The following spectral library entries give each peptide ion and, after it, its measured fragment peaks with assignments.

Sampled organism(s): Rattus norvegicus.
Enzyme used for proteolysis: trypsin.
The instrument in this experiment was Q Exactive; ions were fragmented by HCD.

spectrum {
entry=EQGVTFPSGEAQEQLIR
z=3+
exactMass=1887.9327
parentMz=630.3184
#ProductMz,I(rel),assignment
147.113,296,
157.097,260,internal GV
159.092,200,
166.087,312,
167.082,194,internal PS-H2O
175.119,999,y(1)
183.149,323,
185.093,316,internal PS
185.165,365,
187.071,199,internal GE
187.108,190,
199.180,351,
209.140,615,
211.144,258,
212.104,219,
213.087,172,
221.129,220,internal TF-CO
224.104,174,
237.135,519,
240.098,528,b(2)-H2O
240.135,466,internal GVT-H2O
249.124,168,internal TF
249.160,281,
258.109,330,b(2)
258.145,268,internal GVT
277.155,215,
285.157,168,internal QGV
288.203,999,y(2)
297.120,333,b(3)-H2O
351.165,243,
368.193,357,
369.181,204,
371.156,383,internal PSGE
396.186,186,b(4)-H2O
401.286,331,y(3)
470.228,197,
470.751,327,
479.224,374,
497.234,239,b(5)-H2O
529.345,466,y(4)
540.289,924,
588.304,220,
597.332,212,
598.342,328,
604.284,654,
614.324,368,y(11)^2
644.299,239,b(6)-H2O
658.387,966,y(5)
662.315,252,b(6)
732.375,199,
769.429,190,
786.447,839,y(6)
816.421,234,y(15)^2
840.450,193,y(7)-NH3
857.483,787,y(7)
883.489,212,
942.492,179,
981.539,171,
1024.546,934,
1043.550,547,y(9)
1047.513,210,
1123.616,235,
1130.576,538,y(10)
1227.630,411,y(11)
}
Confidence: 0.99

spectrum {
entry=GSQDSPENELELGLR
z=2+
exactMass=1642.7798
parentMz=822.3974
#ProductMz,I(rel),assignment
145.061,82,b(2)
147.113,95,
149.456,35,
156.077,34,
169.097,32,
175.119,198,y(1)
185.092,68,internal SP
197.129,85,
198.088,49,internal SQ-H2O
199.108,65,internal PE-CO
207.080,46,
212.395,104,
213.087,44,
216.099,69,internal SQ
221.129,48,
227.066,61,
227.104,107,internal PE
235.075,38,
242.113,38,
244.093,151,internal QD
244.166,54,
255.109,100,b(3)-H2O
258.146,135,
262.151,63,
267.961,36,
288.203,46,y(2)
300.789,71,
300.825,58,
310.214,47,
314.099,82,
314.139,37,
331.125,114,internal SQD
341.144,63,internal PEN
345.225,272,y(3)
346.133,35,
356.144,66,
370.133,67,b(4)-H2O
388.146,94,b(4)
440.143,65,
457.166,64,b(5)-H2O
458.311,183,y(4)
475.179,163,b(5)
585.315,55,y(10)^2
587.357,175,y(5)
658.329,45,
700.437,175,y(6)
740.842,40,
805.396,51,
829.467,105,y(7)
932.508,42,
936.466,49,
943.522,146,y(8)
1046.523,50,
1054.511,95,
1072.551,100,y(9)
1106.581,79,
1144.585,80,
1145.590,105,
1169.613,999,y(10)
1256.640,259,y(11)
1258.676,59,
1371.665,225,y(12)
1448.281,45,
}
Confidence: 0.99

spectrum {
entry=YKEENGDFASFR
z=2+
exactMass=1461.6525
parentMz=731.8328
#ProductMz,I(rel),assignment
147.113,219,
158.092,107,y(1)-NH3
175.119,927,y(1)
182.730,62,
182.838,85,
182.869,165,
185.092,103,
201.124,143,
226.155,220,
240.100,121,
242.151,215,
258.112,122,
258.145,79,
271.176,116,
272.124,72,
275.139,108,b(2)-NH3
276.156,104,
286.140,94,
292.164,308,b(2)
300.809,156,
322.190,60,y(2)
330.166,134,
339.164,142,
343.160,83,
357.248,347,
359.158,133,
376.197,122,
385.261,80,
391.181,93,y(7)-H2O^2
401.289,155,
402.289,167,
409.222,135,y(3)
410.167,75,b(7)-NH3^2
421.208,229,b(3)
428.179,66,
443.247,85,
444.252,125,
456.249,62,
486.234,97,
490.251,204,
582.396,510,
602.322,66,
627.325,153,y(5)
650.300,190,y(11)^2
681.465,123,
696.382,62,
699.332,74,
713.432,174,
714.432,291,
715.393,66,
768.499,228,
799.374,211,y(7)
800.367,82,
869.538,430,
913.412,252,y(8)
914.462,168,
1000.586,236,
1042.453,439,y(9)
1066.315,63,
1087.623,253,
1153.486,146,y(10)-H2O
1171.500,999,y(10)
1188.670,136,
1468.675,62,
}
Confidence: 0.99

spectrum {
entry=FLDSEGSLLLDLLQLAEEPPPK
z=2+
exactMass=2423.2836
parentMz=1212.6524
#ProductMz,I(rel),assignment
195.113,32,internal PP
233.165,81,a(2)
244.165,91,y(2)
261.160,56,b(2)
300.811,50,
310.175,29,
341.219,202,y(3)
360.198,56,
376.188,76,b(3)
420.257,33,y(4)-H2O
438.271,999,y(4)
459.271,30,
549.303,37,y(5)-H2O
567.315,60,y(5)
569.290,37,
571.239,37,
574.252,40,b(5)-H2O
588.310,52,
592.261,31,b(5)
649.279,31,b(6)
653.873,100,
654.379,126,
682.360,30,
684.323,53,
696.361,65,y(6)
700.373,29,
718.303,71,b(7)-H2O
736.320,52,b(7)
767.390,142,y(7)
781.423,33,
804.378,41,
815.410,49,
831.389,92,b(8)-H2O
849.391,87,b(8)
870.463,39,
880.478,92,y(8)
944.464,49,b(9)-H2O
951.516,29,
962.484,74,b(9)
969.530,64,
991.520,31,y(9)-NH3
999.546,41,
1008.535,129,y(9)
1075.562,28,b(10)
1082.605,38,
1121.614,175,y(10)
1139.638,32,
1148.599,43,
1190.601,41,b(11)
1209.685,50,
1210.693,73,
1234.713,87,y(11)
1289.720,28,
1303.658,35,b(12)
1306.750,536,
1349.737,272,y(12)
1462.815,286,y(13)
1464.844,37,
1476.848,30,
1477.838,32,
1575.900,210,y(14)
1688.963,60,y(15)
1776.007,42,y(16)
1833.020,68,y(17)
}
Confidence: 0.99

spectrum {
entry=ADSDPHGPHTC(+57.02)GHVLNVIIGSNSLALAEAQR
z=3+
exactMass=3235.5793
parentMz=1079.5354
#ProductMz,I(rel),assignment
175.119,103,y(1)
181.388,42,
184.090,46,
185.128,42,internal LA
200.102,49,internal AQ
232.141,88,
240.098,57,
257.124,70,
300.790,69,
313.189,77,
327.203,79,internal VLN
354.601,47,
374.214,83,y(3)
430.112,48,
474.267,96,
474.863,51,
503.249,50,y(4)
574.293,145,y(5)
589.295,61,
605.232,49,b(6)-H2O
623.241,133,b(6)
687.373,122,y(6)
758.414,143,y(7)
791.343,67,b(15)^2
848.368,140,b(16)^2
871.494,69,y(8)
897.898,151,b(17)^2
932.426,61,
954.442,123,b(18)^2
958.532,123,y(9)
1010.980,59,b(19)^2
1011.495,50,
1072.568,133,y(10)
1159.590,215,y(11)
1171.583,65,
1216.628,999,y(12)
1259.613,99,
1260.638,165,
1329.705,644,y(13)
1415.731,101,y(27)-H2O^2
1416.705,141,
1442.804,406,y(14)
1444.763,101,
1516.753,134,y(29)-H2O^2
1517.764,164,
1541.879,96,y(15)
1554.818,87,
1644.808,87,
1645.823,211,
1655.887,143,y(16)
1716.838,119,
1717.867,81,
1768.987,91,y(17)
1769.963,66,
}
Confidence: 0.99